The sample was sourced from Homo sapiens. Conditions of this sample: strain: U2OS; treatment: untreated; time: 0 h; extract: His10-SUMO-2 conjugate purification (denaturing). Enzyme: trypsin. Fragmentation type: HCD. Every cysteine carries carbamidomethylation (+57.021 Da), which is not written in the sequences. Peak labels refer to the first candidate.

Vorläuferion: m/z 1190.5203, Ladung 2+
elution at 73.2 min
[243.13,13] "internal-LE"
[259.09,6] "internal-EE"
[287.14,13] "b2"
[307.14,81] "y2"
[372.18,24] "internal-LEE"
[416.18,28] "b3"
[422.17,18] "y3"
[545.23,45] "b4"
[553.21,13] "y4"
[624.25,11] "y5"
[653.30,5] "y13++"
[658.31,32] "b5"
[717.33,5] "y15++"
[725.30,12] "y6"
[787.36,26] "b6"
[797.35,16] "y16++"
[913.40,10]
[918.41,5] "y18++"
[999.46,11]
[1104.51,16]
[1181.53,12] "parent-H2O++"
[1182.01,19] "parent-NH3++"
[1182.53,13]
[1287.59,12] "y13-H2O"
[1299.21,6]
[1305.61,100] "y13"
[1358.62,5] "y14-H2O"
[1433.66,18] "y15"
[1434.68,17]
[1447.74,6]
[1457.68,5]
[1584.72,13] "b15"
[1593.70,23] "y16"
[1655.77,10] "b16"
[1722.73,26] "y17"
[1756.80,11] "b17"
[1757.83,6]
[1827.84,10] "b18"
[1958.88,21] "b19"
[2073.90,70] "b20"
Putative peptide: [+42.0106]-MLEELECGAPGARGAATAMDCK
Probability correct: 99%
Alternative assignments: none found
Modified residues: acetylation on the N-terminus | Elemental formula: C95H158N28O35S4 | Monoisotopic mass: 2379.0327 Da | Precursor mass error: -2.8 ppm | Share of listed intensity explained: 89% | Cleavages seen: 13 of 21 | Organism: Homo sapiens | Precursor neutral mass: 2379.026 Da | Order not fixed by the main ion series: M1-L2, G8-A9, P10-A15, C21-K22